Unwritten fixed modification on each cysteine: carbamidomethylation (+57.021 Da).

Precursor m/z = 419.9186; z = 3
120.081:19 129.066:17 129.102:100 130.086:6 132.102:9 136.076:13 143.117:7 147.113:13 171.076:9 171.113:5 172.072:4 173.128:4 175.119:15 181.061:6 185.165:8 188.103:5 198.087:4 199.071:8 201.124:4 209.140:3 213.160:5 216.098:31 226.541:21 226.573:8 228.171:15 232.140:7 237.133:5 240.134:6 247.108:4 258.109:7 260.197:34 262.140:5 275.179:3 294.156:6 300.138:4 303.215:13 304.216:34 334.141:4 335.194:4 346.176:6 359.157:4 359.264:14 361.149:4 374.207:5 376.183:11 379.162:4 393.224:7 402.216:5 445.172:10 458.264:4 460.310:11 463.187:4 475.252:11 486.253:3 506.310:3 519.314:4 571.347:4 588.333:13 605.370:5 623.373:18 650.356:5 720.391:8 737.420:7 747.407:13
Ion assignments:
- 147.11: y1 +K
- 262.14: y2 +D
- 376.18: y3 +N
- 475.25: y4 +V
- 588.33: y5 +L
- 458.26: b4
- 571.35: b5 +I
- 129.10: y1-H2O
- 130.09: y1-NH3
- 359.16: y3-NH3
Peptide candidates: {"LKTDIVLVNDK": "very likely"}
Elemental formula: C56H100N14O18 | Bond coverage: 7 of 10 | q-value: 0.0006 | Protein: CRISPR-associated protein, Cmr4 family (Ferpe_1534, H9UDK9) | Species: Fervidobacterium pennivorans

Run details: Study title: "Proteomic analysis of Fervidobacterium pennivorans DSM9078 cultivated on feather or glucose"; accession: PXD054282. The material is from Fervidobacterium pennivorans DSM 9078. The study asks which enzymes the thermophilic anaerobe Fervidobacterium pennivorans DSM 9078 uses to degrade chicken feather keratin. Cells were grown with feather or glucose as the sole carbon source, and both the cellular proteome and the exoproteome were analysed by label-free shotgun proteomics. Sample conditions: strain: DSM 9078; genome: CP003260. enzyme=trypsin. Measured on Orbitrap Exploris 480.